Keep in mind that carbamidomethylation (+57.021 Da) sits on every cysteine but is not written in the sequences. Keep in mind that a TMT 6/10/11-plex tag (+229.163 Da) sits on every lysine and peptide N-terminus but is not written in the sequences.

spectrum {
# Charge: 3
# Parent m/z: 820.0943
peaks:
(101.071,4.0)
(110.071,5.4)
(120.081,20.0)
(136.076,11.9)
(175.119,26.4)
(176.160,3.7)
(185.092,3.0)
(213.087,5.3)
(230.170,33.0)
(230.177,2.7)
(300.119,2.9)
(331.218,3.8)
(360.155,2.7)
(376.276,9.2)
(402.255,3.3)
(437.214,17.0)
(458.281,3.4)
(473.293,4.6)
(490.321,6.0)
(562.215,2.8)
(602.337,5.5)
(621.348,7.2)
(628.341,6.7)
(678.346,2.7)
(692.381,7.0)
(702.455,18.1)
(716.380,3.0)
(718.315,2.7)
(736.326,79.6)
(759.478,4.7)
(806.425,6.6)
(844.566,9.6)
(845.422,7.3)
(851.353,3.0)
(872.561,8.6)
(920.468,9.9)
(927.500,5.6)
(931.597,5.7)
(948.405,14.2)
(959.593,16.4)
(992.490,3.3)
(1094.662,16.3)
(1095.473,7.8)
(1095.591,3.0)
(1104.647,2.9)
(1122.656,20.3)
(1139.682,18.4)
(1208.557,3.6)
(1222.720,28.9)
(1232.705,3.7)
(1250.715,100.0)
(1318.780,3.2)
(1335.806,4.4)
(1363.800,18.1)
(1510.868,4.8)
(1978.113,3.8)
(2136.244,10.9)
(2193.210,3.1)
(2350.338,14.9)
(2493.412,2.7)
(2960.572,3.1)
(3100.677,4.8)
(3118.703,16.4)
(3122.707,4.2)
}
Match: KDGLSYQIFPDPSDFDR (prob. 0.99)
PTMs: only the fixed ones | Monoisotopic mass: 2457.2582 Da | Precursor mass error: +1.2 ppm | Matched intensity: 72% | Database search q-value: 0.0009 | Protein: Protein LBH (LBH, Q53QV2) | Residues: 37-53 | Organism: Homo sapiens | Residues whose order the peaks leave open: K1-D2, P12-D14, F15-D16
What each peak is:
175.119,y1
437.214,y3
736.326,y6
851.353,y7
948.405,y8
1095.473,y9
1208.557,y10
702.455,b2
759.478,b3
872.561,b4
959.593,b5
1122.656,b6
1250.715,b7
1363.800,b8
1510.868,b9
718.315,y6-H2O
360.155,y6-NH3++
1104.647,b6-H2O
1232.705,b7-H2O
844.566,a4
931.597,a5
1094.662,a6
1222.720,a7
1335.806,a8
185.092,internal-PS
213.087,internal-PD
300.119,internal-DPS
562.215,internal-PSDFD
101.071,Q immonium
120.081,F immonium
136.076,Y immonium
230.170,intact tag

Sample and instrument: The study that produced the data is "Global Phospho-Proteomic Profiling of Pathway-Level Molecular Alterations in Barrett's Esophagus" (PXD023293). This sample is of Homo sapiens origin. Recorded for this sample: material: esophageal biopsy; multiplexed: Barrett's esophagus, paired adjacent normal and non-Barrett's control biopsies. Proteins were proteolysed with trypsin. Measured on Q Exactive HF-X. Processing: isotope clusters collapsed and converted to charge 1; other peaks left as measured.